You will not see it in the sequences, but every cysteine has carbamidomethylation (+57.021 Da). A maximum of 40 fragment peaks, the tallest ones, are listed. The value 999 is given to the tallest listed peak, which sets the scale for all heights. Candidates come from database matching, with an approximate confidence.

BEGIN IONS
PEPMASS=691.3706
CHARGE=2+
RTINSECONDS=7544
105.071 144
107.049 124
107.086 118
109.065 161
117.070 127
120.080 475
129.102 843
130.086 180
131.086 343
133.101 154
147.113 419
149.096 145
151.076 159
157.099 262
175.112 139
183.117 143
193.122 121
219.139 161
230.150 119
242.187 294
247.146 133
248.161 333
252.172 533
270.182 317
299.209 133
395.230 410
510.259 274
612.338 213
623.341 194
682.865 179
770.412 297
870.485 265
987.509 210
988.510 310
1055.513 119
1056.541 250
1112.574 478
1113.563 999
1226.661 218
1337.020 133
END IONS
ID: [Formyl]-KLGGEVFIDFTK (85%)
PTMs: formylation on the N-terminus
Formula: C65H100N14O19
Calculated monoisotopic mass: 1380.7289 Da
Mass error: -1.6 ppm
Share of listed intensity explained: 59%
Bonds covered: 8 of 11
Protein's organism: Saccharomyces cerevisiae
Annotated peaks:
120.080,imm(F)
129.102,a1
130.086,y1-NH3
147.113,y1
157.099,b1
230.150,y2-H2O
242.187,a2
247.146,int. VF
248.161,y2
252.172,b2-H2O
270.182,b2
299.209,a3
395.230,y3
510.259,y4
612.338,b6
623.341,y5
682.865,prec-NH3²⁺
770.412,y6
987.509,b9
1112.574,y10

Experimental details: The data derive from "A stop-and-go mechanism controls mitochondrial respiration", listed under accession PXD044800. The sample was taken from Saccharomyces cerevisiae. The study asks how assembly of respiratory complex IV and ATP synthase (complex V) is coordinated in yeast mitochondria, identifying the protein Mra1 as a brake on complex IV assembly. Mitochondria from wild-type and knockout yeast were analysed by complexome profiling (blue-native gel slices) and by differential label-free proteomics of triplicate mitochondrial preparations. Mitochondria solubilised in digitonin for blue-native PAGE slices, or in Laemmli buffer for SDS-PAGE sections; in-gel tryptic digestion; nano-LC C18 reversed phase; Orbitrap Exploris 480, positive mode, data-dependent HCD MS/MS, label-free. Recorded for this sample: material: mitochondria. Digested with trypsin. These spectra were measured on Orbitrap Exploris 480.